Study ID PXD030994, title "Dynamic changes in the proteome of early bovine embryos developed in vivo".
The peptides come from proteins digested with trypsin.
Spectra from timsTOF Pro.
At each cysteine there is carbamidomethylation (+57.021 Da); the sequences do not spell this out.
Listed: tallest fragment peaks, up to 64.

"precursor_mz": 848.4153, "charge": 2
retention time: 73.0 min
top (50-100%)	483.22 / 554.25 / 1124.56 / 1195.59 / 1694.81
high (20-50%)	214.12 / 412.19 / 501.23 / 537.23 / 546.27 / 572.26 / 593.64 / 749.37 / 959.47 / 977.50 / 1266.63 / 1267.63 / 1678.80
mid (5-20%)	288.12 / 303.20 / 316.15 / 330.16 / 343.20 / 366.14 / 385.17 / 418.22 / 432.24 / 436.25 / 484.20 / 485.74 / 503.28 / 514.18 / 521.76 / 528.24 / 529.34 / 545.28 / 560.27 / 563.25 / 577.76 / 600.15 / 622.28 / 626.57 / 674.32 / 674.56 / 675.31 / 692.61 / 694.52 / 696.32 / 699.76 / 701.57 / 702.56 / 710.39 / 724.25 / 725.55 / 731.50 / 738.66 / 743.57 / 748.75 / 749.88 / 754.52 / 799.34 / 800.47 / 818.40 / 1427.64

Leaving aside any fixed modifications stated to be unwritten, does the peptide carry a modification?
The answer is no.

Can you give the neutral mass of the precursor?
1694.816 Da, calculated as (m/z − 1.00728) × 2.

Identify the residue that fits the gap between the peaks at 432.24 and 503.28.
The difference is 71.04, which corresponds to alanine (A), residue mass 71.04.

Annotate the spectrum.
303.20 [y(3)]; 432.24 [y(4)]; 503.28 [y(5)]; 977.50 [y(9)]; 1124.56 [y(10)]; 1195.59 [y(11)]; 1266.63 [y(12)]; 316.15 [b(3)]; 501.23 [b(5)]; 572.26 [b(6)]; 959.47 [y(9)-H2O]; 412.19 [b(4)-H2O]; 483.22 [b(5)-H2O]; 484.20 [b(5)-NH3]; 554.25 [b(6)-H2O]

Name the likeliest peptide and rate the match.
- ESVNAAFEMTLAEGVK [confident]

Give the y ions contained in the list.
y3, y4, y5, y9, y10, y11 and y12.